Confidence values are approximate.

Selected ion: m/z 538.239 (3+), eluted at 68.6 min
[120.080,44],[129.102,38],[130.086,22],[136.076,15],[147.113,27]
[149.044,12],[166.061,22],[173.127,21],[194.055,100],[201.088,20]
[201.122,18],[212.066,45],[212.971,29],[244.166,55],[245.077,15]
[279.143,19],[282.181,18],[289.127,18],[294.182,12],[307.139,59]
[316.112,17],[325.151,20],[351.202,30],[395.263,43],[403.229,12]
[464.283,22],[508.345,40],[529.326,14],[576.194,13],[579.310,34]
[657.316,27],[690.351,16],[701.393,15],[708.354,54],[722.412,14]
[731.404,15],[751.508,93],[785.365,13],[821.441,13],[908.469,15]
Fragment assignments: 147.113 y1 +K, 294.182 y2 +F, 351.202 y3 +G, 464.283 y4 +L, 579.310 y5 +D, 708.354 y6 +E, 821.441 y7 +L, 908.469 y8 +S, 576.194 b5, 129.102 y1-H2O, 130.086 y1-NH3, 690.351 y6-H2O, 316.112 internal DEA, 120.080 imm(F)
Best hit: MEDEAESLEDLGFK 0.99
PTMs: none | Molecular formula: C68H105N15O28S | Calculated monoisotopic mass: 1611.6974 Da | Explained intensity: 32% | Backbone bonds with an ion: 9 of 13 | Organism: Bos taurus | Order not fixed by the main ion series: M1-A5

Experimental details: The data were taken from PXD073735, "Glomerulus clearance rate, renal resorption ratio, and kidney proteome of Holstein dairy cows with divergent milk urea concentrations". This one is from Bos taurus. Conditions of this sample: strain: German Holstein; material: kidney cortex and medulla; medium: total mixed ration, 15% crude protein. Enzyme: trypsin. These spectra were measured on Q Exactive HF.